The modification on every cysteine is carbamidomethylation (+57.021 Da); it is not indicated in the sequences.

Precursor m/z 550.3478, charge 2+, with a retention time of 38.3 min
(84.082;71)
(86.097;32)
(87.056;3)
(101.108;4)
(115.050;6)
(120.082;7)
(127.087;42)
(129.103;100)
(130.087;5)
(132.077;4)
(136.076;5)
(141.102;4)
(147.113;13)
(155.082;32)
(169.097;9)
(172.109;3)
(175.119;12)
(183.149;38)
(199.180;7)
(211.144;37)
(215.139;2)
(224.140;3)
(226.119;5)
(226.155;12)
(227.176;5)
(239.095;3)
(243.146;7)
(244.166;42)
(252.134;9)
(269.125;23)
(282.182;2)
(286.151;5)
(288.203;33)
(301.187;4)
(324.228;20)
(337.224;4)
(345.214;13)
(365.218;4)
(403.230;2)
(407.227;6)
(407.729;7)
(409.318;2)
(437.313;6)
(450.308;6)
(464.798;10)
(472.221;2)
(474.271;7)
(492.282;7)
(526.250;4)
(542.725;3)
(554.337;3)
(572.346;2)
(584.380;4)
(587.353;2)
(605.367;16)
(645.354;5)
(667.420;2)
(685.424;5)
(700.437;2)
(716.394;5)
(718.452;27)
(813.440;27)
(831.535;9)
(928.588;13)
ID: (+43.01)-KPLIIFTPK
Estimated probability: 0.99
Other contenders: n/a
Modifications: carbamylation on the N-terminus; Molecular formula: C54H90N12O12; Residues whose order the peaks leave open: none
Fragment ions: 84.08 = imm(K-NH3) | 86.10 = imm(L/I) | 101.11 = imm(K) | 120.08 = imm(F) | 129.10 = y1-H2O | 130.09 = y1-NH3 | 147.11 = y1 | 172.11 = b1 | 226.16 = y2-H2O | 244.17 = y2 | 252.13 = b2-NH3 | 324.23 = PLI internal | 345.21 = y3 | 365.22 = b3-NH3 | 437.31 = PLII internal | 464.80 = y8^2+ | 474.27 = y4-H2O | 492.28 = y4 | 584.38 = PLIIF internal | 587.35 = y5-H2O | 605.37 = y5 | 700.44 = y6-H2O | 718.45 = y6 | 831.54 = y7 | 928.59 = y8

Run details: Species of origin: Homo sapiens. Sample conditions: material: lung tissue; clinical group: lung squamous cell carcinoma tumor; method: label-free LC-MS/MS, Q Exactive, basic reversed-phase fractionation; fraction: bRPLC fraction 03. Digestion: trypsin. The method of fragmentation was HCD.